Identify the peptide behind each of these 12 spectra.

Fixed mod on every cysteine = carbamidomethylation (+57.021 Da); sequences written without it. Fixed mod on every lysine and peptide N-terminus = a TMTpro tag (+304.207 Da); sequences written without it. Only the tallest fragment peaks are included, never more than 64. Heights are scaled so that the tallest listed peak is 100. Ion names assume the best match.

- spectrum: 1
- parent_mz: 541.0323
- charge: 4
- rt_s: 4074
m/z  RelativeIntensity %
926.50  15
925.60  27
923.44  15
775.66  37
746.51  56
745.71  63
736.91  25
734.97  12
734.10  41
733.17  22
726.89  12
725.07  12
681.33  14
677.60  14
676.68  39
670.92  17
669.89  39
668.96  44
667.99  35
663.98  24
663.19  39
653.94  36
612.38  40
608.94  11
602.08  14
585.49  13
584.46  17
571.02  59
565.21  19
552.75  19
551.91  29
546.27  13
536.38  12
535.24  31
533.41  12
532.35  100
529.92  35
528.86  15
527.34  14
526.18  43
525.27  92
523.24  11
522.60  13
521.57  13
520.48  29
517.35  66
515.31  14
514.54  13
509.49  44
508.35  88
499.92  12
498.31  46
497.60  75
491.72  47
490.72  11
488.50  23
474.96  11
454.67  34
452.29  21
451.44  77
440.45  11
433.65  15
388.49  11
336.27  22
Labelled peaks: 451.44 y1 +K; 508.35 y2 +G; 529.92 y6++; 676.68 y8++ +HR; 726.89 y9++ +T; 775.66 y10++ +P; 525.27 b2 +GY; 612.38 b3 +S; 745.71 b10++; 584.46 a3; 681.33 b9++ or a4; 452.29 y1 isotope; 526.18 b2 isotope
Suggested sequence: GYSPTHREEEYGK (98%)

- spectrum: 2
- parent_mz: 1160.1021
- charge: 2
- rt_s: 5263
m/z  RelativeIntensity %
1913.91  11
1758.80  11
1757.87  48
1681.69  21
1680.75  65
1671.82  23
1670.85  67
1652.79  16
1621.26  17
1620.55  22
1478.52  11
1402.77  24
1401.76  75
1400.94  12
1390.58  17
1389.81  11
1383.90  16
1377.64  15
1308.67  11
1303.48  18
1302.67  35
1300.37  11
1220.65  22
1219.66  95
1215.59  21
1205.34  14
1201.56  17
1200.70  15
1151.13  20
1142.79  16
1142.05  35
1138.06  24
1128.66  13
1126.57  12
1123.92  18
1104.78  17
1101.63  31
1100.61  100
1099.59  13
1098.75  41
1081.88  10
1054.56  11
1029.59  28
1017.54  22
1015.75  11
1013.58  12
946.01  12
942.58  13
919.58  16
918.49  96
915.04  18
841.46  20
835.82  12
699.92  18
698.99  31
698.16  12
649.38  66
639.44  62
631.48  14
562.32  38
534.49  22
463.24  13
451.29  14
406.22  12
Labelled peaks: 451.29 y1 +K; 639.44 y3 +ST; 841.46 y5 +SD; 942.58 y6 +T; 1013.58 y7 +A; 1100.61 y8 +S; 1215.59 y9 +D; 1302.67 y10 +S; 1401.76 y11 +V; 1670.85 y14 +PGD; 1757.87 y15 +S; 1913.91 y17 +GV; 406.22 b1 +T; 463.24 b2 +G; 562.32 b3 +V; 649.38 b4 +S; 918.49 b7 +PGD; 1017.54 b8 +V; 1219.66 b10 +SD; 1377.64 b12 +SA; 1680.75 b15 +TSD; 631.48 b4-H2O; 1201.56 b10-H2O; 534.49 a3 or y2-H2O; 1652.79 y14-H2O or a15; 1151.13 precursor-H2O++; 919.58 b7 isotope; 1101.63 y8 isotope; 1220.65 b10 isotope; 1303.48 y10 isotope; 1402.77 y11 isotope; 1671.82 y14 isotope; 1681.69 b15 isotope; 1758.80 y15 isotope
Suggested sequence: TGVSPGDVSDSATSDSTK (99%)

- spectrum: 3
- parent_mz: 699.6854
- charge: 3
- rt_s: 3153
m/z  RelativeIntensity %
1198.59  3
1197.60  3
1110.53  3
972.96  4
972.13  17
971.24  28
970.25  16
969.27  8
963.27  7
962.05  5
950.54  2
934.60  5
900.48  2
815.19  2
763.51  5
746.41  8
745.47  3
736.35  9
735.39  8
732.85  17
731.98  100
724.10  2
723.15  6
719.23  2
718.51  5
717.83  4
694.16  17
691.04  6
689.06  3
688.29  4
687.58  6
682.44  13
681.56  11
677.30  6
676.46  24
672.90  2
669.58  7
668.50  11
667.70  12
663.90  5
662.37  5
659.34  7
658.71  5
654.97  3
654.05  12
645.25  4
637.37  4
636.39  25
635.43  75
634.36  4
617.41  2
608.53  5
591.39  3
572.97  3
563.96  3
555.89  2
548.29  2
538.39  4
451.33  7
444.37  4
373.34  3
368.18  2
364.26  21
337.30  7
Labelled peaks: 451.33 y1 +K; 538.39 y2 +S; 635.43 y3 +P; 763.51 y4 +Q; 900.48 y5 +H; 718.51 y9++; 591.39 b3 +SQA; 662.37 b4 +A; 950.54 b6 +CQ; 1110.53 b7 +C; 1197.60 b8 +S; 667.70 b9++ +H; 731.98 b10++ +Q; 617.41 y3-H2O; 746.41 y4-NH3; 364.26 a1; 636.39 y3 isotope; 1198.59 b8 isotope
Suggested sequence: SQAACQCSHQPSK (99%)

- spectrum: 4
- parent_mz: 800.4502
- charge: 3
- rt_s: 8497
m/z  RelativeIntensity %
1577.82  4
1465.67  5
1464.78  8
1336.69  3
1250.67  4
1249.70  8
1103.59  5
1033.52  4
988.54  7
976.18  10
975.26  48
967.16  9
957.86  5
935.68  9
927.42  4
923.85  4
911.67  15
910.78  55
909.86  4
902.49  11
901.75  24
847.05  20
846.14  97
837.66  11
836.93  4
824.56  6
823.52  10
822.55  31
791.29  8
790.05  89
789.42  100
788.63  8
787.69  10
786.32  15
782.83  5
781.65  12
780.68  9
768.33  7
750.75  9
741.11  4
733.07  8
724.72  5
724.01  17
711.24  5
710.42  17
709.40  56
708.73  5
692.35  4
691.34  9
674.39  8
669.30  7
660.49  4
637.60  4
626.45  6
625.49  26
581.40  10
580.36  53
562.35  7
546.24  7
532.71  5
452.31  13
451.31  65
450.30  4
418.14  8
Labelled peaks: 451.31 y1 +K; 580.36 y2 +E; 709.40 y3 +E; 822.55 y4 +L; 935.68 y5 +L; 927.42 y13++; 546.24 b2 +IQ; 674.39 b3 +Q; 988.54 b6 +LNS; 1249.70 b8 +NF; 625.49 b8++; 1336.69 b9 +S; 1464.78 b10 +Q; 733.07 b10++; 1577.82 b11 +L; 789.42 b11++; 846.14 b12++ +L; 910.78 b13++ +E; 975.26 b14++ +E; 562.35 y2-H2O; 691.34 y3-H2O; 741.11 y10-H2O++; 724.01 b10-H2O++; 780.68 b11-H2O++; 901.75 b13-H2O++ or b5; 452.31 y1 isotope; 581.40 y2 isotope; 692.35 y3-H2O isotope; 710.42 y3 isotope; 823.52 y4 isotope; 1250.67 b8 isotope; 1465.67 b10 isotope
Suggested sequence: IQQLNSNFSQLLEEK (99%)

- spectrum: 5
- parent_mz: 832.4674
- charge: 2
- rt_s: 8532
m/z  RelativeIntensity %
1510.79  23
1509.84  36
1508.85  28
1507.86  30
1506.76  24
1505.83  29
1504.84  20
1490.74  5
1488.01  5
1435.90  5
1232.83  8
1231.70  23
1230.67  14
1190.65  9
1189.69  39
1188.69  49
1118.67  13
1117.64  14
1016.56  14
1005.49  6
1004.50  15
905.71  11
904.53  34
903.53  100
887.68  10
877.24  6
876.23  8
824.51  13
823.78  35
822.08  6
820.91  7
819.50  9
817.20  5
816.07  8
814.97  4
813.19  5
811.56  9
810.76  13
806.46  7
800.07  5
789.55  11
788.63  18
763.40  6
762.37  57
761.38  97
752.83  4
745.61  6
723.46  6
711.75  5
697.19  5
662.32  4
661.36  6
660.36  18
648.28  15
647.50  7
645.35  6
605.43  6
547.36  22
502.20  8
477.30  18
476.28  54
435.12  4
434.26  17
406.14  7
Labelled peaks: 476.28 y4; 648.28 y6 +GD; 761.38 y7 +I; 1004.50 y9 +QD; 1117.64 y10 +L; 1230.67 y11 +L; 434.26 b1 +E; 547.36 b2 +L; 660.36 b3 +L; 788.63 b4 +Q; 903.53 b5 +D; 1016.56 b6 +I; 1188.69 b8 +GD; 406.14 a1; 823.78 precursor-H2O++; 435.12 b1 isotope; 477.30 y4 isotope; 661.36 b3 isotope; 762.37 y7 isotope; 789.55 b4 isotope; 904.53 b5 isotope; 1005.49 y9 isotope; 1189.69 b8 isotope
Suggested sequence: ELLQDIGDTLSR (99%)

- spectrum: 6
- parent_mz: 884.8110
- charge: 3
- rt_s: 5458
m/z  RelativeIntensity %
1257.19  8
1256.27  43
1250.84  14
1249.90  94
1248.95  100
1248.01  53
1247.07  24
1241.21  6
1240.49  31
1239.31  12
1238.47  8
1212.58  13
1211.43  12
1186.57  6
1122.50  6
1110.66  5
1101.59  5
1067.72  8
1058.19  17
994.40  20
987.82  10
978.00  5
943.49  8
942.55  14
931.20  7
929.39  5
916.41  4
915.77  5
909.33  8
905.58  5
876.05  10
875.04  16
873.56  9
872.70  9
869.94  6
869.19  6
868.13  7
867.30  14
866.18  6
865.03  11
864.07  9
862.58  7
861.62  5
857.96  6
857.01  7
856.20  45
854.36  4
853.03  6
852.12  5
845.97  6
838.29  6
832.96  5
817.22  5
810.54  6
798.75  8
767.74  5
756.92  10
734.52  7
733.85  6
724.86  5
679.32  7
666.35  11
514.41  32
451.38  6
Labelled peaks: 451.38 y1 +K; 666.35 y3 +QS; 942.55 y5 +FE; 1186.57 y7 +ED; 931.20 y10++ +IKE; 905.58 b6; 798.75 b9++ +KEE; 856.20 b10++ +D; 994.40 b12++ +FE; 1101.59 b14++ +QS; 1058.19 b13++ or y13-H2O++; 943.49 y5 isotope
Suggested sequence: SQSGQIKEEDFEQSK (98%)

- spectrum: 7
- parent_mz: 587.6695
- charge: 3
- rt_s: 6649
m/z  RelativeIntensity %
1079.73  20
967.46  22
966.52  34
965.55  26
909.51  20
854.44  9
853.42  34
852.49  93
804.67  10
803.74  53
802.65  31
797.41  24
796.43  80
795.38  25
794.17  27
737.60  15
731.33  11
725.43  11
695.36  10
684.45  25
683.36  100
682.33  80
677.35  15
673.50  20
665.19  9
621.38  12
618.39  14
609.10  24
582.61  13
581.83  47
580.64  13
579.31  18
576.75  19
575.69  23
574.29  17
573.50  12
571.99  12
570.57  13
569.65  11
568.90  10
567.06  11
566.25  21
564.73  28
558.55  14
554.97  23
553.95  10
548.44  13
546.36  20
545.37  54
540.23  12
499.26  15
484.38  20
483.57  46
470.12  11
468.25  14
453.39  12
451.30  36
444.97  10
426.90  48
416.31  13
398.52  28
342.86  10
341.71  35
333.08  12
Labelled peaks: 416.31 y3 +QLR; 545.37 y4 +E; 682.33 y5 +H; 341.71 y5++; 852.49 y7 +GL; 426.90 y7++; 965.55 y8 +L; 468.25 b1 +Y; 683.36 b3 +SQ; 796.43 b4 +L; 909.51 b5 +L; 966.52 b6 +G; 609.10 b8++ +LH; 673.50 b9++ +E; 737.60 b10++ +Q; 794.17 b11++ +L; 483.57 y8++ or b6++; 540.23 b7++ or y9++; 581.83 precursor-H2O+++; 546.36 y4 isotope; 684.45 b3 isotope; 797.41 b4 isotope; 853.42 y7 isotope; 967.46 b6 isotope
Suggested sequence: YSQLLGLHEQLR (99%)

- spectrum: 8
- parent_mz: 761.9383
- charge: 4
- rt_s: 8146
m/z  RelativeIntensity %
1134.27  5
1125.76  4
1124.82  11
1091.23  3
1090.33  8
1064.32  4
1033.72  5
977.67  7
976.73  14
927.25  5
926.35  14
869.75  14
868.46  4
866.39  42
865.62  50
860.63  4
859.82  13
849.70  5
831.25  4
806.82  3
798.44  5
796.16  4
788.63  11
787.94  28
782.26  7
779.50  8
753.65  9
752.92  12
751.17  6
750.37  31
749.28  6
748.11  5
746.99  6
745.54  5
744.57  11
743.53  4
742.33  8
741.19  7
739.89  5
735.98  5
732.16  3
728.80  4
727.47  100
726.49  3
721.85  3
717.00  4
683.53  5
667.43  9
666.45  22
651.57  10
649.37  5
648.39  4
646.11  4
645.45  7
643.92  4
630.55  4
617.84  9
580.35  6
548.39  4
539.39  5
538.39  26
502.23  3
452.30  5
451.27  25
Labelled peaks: 451.27 y1 +K; 538.39 y2 +S; 666.45 y3 +Q; 779.50 y4 +I; 926.35 b12++; 976.73 b13++ +T; 1033.72 b14++ +N; 648.39 y3-H2O; 649.37 y3-NH3; 1124.82 b16-H2O++; 869.75 b11++ or y13-H2O++; 452.30 y1 isotope; 539.39 y2 isotope; 667.43 y3 isotope
Suggested sequence: GKPPDVSTEAFLTNLSIQSK (99%)

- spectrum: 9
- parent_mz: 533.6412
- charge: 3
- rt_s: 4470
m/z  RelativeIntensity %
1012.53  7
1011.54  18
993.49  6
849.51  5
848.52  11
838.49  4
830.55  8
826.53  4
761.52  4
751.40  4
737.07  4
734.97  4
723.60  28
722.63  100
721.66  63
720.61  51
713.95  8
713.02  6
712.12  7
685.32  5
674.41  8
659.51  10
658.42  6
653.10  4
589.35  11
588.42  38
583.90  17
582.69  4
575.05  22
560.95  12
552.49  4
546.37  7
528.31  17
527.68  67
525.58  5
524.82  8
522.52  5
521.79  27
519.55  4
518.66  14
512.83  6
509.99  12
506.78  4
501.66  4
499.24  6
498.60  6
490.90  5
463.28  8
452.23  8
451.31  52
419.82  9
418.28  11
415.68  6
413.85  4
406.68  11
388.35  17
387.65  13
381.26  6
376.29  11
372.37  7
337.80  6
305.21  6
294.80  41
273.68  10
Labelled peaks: 451.31 y1 +K; 588.42 y2 +H; 294.80 y2++; 751.40 y3 +Y; 376.29 y3++; 838.49 y4 +S; 419.82 y4++; 463.28 y5++ +S; 418.28 b1 +L; 546.37 b2 +Q; 273.68 b2++; 674.41 b3 +Q; 761.52 b4 +S; 381.26 b4++; 848.52 b5 +S; 1011.54 b6 +Y; 575.05 b7++ +H; 528.31 b2-H2O; 993.49 b6-H2O; 452.23 y1 isotope; 589.35 y2 isotope; 849.51 b5 isotope; 1012.53 b6 isotope
Suggested sequence: LQQSSYHK (99%)

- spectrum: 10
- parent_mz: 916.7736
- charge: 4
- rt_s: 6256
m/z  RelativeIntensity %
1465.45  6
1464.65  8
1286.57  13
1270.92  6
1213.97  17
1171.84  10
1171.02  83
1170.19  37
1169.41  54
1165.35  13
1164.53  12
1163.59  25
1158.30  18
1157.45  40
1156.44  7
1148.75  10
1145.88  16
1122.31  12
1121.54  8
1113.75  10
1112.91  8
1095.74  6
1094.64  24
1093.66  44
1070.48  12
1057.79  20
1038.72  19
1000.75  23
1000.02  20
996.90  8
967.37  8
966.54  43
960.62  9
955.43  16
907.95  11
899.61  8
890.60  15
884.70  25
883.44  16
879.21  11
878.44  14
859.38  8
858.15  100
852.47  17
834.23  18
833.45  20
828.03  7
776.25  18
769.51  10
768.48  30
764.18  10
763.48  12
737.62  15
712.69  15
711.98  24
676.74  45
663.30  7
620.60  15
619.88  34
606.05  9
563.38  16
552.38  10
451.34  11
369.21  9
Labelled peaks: 451.34 y1 +K; 552.38 y2 +T; 768.48 y4 +SE; 883.44 y5 +D; 1093.66 y7 +PI; 763.48 y8++ +K; 828.03 y9++ +E; 878.44 y10++ +T; 1000.02 y12++ +NE; 1057.79 y13++ +D; 1121.54 y14++ +Q; 1157.45 y15++ +A; 1213.97 y16++ +I; 1464.65 y20++; 737.62 b1 +K; 369.21 b1++; 563.38 b4++ +PYQ; 619.88 b5++ +L; 676.74 b6++ +I; 711.98 b7++ +A; 776.25 b8++ +Q; 833.45 b9++ +D; 955.43 b11++ +NE; 1070.48 b13++ +TE; 1286.57 b14++ +K; 858.15 b14+++; 966.54 b17+++ +PID; 663.30 y3-H2O; 890.60 b10++ or b15+++; 769.51 y4 isotope; 1094.64 y7 isotope
Suggested sequence: KPYQLIAQDNETEKPIDSETK (99%)

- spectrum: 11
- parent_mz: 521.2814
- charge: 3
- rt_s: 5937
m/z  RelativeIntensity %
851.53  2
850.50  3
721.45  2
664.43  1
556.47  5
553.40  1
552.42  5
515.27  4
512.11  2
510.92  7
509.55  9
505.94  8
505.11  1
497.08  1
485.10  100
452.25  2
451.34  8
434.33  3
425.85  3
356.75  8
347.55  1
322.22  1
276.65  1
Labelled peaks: 451.34 y1 +K; 552.42 y2 +T; 356.75 y3++ +C; 664.43 b3 +MDL; 721.45 b4 +G; 850.50 b5 +E; 425.85 b5++; 505.94 b6++ +C; 556.47 b7++ +T; 434.33 y1-NH3; 515.27 precursor-H2O+++; 452.25 y1 isotope; 553.40 y2 isotope; 851.53 b5 isotope
Suggested sequence: MDLGECTK (99%)

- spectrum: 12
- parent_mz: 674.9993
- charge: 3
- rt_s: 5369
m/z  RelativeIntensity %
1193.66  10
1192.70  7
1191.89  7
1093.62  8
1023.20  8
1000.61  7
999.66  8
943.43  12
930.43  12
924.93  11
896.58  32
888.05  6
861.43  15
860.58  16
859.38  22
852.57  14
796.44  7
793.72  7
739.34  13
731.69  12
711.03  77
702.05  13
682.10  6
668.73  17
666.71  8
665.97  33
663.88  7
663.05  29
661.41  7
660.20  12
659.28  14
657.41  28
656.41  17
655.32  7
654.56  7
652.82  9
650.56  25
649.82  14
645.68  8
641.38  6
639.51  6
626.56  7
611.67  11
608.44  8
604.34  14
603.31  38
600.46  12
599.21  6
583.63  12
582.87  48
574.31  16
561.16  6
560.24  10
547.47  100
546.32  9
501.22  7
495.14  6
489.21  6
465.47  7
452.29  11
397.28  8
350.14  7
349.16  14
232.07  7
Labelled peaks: 232.07 y2 +GR; 546.32 y5 +NEA; 603.31 y6 +G; 859.38 y9 +GQA; 930.43 y10 +A; 501.22 y11++ +A; 452.29 b1 +F; 1093.62 b8; 547.47 b8++; 582.87 b9++ +A; 611.67 b10++ +G; 711.03 b12++ +QA; 739.34 b13++ +G; 796.44 b14++ +N; 896.58 b16++ +EA; 924.93 b17++ +G; 702.05 b12-H2O++; 656.41 y14-H2O++ or y7-H2O; 604.34 y6 isotope
Suggested sequence: FGQGVDNAAGQAGNEAGR (90%)

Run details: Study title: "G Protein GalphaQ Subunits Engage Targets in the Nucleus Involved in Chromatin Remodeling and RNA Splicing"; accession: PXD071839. The specimen is from Homo sapiens. Experimental condition: strain: HEK293A; material: cells; extract: streptavidin pulldown of biotinylated proteins; multiplexed conditions: Galphaq(Q209L)-TurboID, Galphaq(wild type)-TurboID, TurboID-CaaX control. Digestion protease: trypsin. Peptides were fragmented with CID and the spectra were recorded on Orbitrap Fusion. MS2 resolution: low (0.5 m/z tolerance).